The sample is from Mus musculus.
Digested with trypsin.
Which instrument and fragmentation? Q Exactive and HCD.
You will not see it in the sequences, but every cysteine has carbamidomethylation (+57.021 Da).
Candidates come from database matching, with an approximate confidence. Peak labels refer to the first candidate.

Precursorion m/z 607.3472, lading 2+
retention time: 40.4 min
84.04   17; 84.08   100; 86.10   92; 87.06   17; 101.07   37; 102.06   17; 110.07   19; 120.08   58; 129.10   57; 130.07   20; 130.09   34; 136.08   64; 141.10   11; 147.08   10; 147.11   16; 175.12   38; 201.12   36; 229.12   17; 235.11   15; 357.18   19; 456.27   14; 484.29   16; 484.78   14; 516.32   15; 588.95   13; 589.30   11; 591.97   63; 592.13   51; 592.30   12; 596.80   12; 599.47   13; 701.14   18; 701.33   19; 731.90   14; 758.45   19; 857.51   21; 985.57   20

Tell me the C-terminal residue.
It is arginine (R).

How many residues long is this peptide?
9 amino acid residues.

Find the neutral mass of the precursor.
It is 1212.680 Da, since (m/z − 1.00728) × 2 gives that value.

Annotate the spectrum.
175.12  y1 +R
516.32  y4 +LLD
758.45  y5 +K(gg)
857.51  y6 +V
985.57  y7 +Q
229.12  b2 +VE
357.18  b3 +Q
484.29  y7-H2O++
484.78  y7-NH3++
201.12  a2
84.04  immonium E-H2O
86.10  immonium L/I
101.07  immonium Q
102.06  immonium E

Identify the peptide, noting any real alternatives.
VEQVK(gg)LLDR
Confidence: 0.99
Other candidates: none

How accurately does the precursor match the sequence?
The m/z calculates to 607.3486, so the error is -2.3 ppm.

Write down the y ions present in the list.
y1, y4, y5, y6 and y7.

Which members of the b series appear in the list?
b2 and b3.